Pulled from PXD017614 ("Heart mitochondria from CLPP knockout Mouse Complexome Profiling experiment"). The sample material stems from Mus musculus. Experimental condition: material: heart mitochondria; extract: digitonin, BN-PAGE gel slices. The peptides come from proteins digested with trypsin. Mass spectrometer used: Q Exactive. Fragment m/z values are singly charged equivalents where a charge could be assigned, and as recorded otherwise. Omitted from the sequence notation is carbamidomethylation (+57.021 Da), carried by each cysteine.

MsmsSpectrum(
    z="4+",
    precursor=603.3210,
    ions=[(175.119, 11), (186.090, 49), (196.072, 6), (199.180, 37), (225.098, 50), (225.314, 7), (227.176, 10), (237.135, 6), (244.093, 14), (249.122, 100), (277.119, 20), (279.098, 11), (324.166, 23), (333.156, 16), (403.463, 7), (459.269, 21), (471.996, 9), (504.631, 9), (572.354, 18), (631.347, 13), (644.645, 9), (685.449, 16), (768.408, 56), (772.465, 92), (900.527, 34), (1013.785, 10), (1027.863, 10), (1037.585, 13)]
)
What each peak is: 175.12: y1, 459.27: y4, 572.35: y5, 772.47: y7, 900.53: y8, 1037.59: y9, 277.12: b2, 249.12: a2, 199.18: int LL-28, 225.10: int SH, 227.18: int LL, 237.14: int HV, 244.09: int EN, 324.17: int SHV, 333.16: int NAF
Proposed sequence: FENAFLSHVISQHQSLLGNIR
How sure: 90%
Elemental formula: C108H168N32O31; Explained intensity: 69%; Bond coverage: 7 of 20; From protein: ATP synthase F(1) complex subunit alpha, mitochondrial (Atp5f1a, Q03265); Residues: 507-527; Order not shown by the fragments: F1-E2, N3-Q12, S15-L16, G18-I20